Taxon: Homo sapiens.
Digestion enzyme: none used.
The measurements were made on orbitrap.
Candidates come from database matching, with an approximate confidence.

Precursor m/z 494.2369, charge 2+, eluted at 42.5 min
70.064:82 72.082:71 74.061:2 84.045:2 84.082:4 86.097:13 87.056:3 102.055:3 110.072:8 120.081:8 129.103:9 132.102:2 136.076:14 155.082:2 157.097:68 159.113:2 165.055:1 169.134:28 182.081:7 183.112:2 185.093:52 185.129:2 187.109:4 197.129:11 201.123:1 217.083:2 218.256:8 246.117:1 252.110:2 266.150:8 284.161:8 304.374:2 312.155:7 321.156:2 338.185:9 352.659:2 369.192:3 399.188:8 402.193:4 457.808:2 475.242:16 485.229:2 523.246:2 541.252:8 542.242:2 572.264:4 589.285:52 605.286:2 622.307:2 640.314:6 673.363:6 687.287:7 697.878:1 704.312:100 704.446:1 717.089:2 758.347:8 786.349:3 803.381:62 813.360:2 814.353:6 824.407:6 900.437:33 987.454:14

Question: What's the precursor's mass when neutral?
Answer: With 1.00728 as the proton mass, (m/z − 1.00728) × 2 = 986.459 Da.

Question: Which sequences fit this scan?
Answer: SPVDNHRY (99%)

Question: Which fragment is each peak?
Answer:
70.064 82 Imm-P
72.082 71 Imm-V
74.061 2 ?
84.045 2 ?
84.082 4 ?
86.097 13 ?
87.056 3 Imm-N
102.055 3 ?
110.072 8 Imm-H
120.081 8 ?
129.103 9 ?
132.102 2 ?
136.076 14 Imm-Y
155.082 2 ?
157.097 68 a2+
159.113 2 ?
165.055 1 ?
169.134 28 int(PV-CO)
182.081 7 y1+
183.112 2 ?
185.093 52 b2+
185.129 2 ?
187.109 4 ?
197.129 11 int(PV)
201.123 1 ?
217.083 2 ?
218.256 8 ?
246.117 1 ?
252.110 2 int(NH)
266.150 8 b3-H2O+
284.161 8 b3+
304.374 2 ?
312.155 7 int(PVD)
321.156 2 y2-NH3+
338.185 9 y2+
352.659 2 y5++
369.192 3 ?
399.188 8 b4+
402.193 4 y6++
457.808 2 ?
475.242 16 y3+
485.229 2 precursor-H2O++
523.246 2 ?
541.252 8 ?
542.242 2 ?
572.264 4 y4-NH3+
589.285 52 y4+
605.286 2 ?
622.307 2 ?
640.314 6 ?
673.363 6 ?
687.287 7 y5-NH3+
697.878 1 ?
704.312 100 y5+
704.446 1 ?
717.089 2 ?
758.347 8 ?
786.349 3 y6-NH3+
803.381 62 y6+
813.360 2 ?
814.353 6 ?
824.407 6 ?
900.437 33 y7+
987.454 14 ?

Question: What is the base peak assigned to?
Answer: It is y5+ at m/z 704.312: the last 5 residues (DNHRY), charge 1+.

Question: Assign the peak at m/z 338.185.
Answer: You are looking at y2+ at m/z 338.185, which corresponds to the last 2 residues (RY), charge 1+.

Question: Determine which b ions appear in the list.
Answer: b2, b3 and b4.

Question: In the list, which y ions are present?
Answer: y1, y2, y3, y4, y5, y6 and y7.